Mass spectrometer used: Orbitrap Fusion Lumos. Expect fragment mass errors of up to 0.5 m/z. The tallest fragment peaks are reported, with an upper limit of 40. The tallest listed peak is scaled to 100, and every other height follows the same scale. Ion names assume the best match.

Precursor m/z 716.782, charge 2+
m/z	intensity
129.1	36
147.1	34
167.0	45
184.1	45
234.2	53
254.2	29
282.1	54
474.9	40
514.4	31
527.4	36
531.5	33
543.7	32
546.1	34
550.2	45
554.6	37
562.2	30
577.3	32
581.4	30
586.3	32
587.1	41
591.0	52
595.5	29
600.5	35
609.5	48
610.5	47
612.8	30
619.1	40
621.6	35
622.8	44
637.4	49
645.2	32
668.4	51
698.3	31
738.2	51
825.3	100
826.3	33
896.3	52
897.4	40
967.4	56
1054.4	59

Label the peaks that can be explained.
y1 +K: 147.1
y2 +S: 234.2
y5 +SND: 550.2
y6 +S: 637.4
y7 +T: 738.2
y8 +S: 825.3
y9 +A: 896.3
y10 +A: 967.4
y11 +S: 1054.4
b2 +NS[Phospho]: 282.1
y1-18: 129.1
b2-98: 184.1
b8-98: 698.3
a2: 254.2
y8 13C: 826.3

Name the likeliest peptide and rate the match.
NS[Phospho]PSAASTSSNDSK
Confidence: confident
Other contenders: nothing close

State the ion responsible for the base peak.
m/z 825.3 is assigned as y8, that is, the last 8 residues (STSSNDSK), charge 1+.

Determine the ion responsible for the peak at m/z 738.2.
The ion at m/z 738.2 is y7, corresponding to the last 7 residues (TSSNDSK), charge 1+.

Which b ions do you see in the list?
b2.

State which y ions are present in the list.
y1, y2, y5, y6, y7, y8, y9, y10 and y11.